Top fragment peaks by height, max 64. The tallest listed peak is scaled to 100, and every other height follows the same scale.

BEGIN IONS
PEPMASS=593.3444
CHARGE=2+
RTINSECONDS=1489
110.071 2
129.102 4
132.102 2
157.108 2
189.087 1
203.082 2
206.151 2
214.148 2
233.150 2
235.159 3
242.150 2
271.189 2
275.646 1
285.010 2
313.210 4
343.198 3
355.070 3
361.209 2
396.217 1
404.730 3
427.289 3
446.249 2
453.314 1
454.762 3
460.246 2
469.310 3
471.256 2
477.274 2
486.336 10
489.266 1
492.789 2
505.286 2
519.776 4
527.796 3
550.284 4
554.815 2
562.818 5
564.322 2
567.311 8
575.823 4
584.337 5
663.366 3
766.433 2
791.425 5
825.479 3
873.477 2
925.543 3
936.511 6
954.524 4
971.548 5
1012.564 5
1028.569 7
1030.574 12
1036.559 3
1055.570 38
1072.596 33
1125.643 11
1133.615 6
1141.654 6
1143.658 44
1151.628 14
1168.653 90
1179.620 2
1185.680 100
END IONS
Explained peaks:
| m/z | ion |
|---|---|
| 132.102 | y1 |
| 233.150 | y2 |
| 361.209 | y3 |
| 489.266 | y4 |
| 873.477 | y7 |
| 313.210 | b2 |
| 469.310 | b3 |
| 584.337 | b4 |
| 825.479 | b6 |
| 477.274 | b7++ |
| 527.796 | b8++ |
| 343.198 | y3-H2O |
| 471.256 | y4-H2O |
| 567.311 | b4-NH3 |
| 404.730 | b6-NH3++ |
| 936.511 | b7-NH3 |
| 1185.680 | precursor |
Matches:
1) RRRDIQQTL: 0.90
Modifications: none
Elemental formula: C48H88N20O15
Monoisotopic mass: 1184.6738 Da
Error: +0.4 ppm
Bonds covered: 7 of 8
Taxon: Homo sapiens
Observed mass: 1184.674 Da

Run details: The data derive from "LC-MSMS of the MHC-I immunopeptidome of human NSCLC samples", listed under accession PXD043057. Sample origin: Homo sapiens. These peptides were analyzed without prior protease digestion. MS/MS acquired on orbitrap.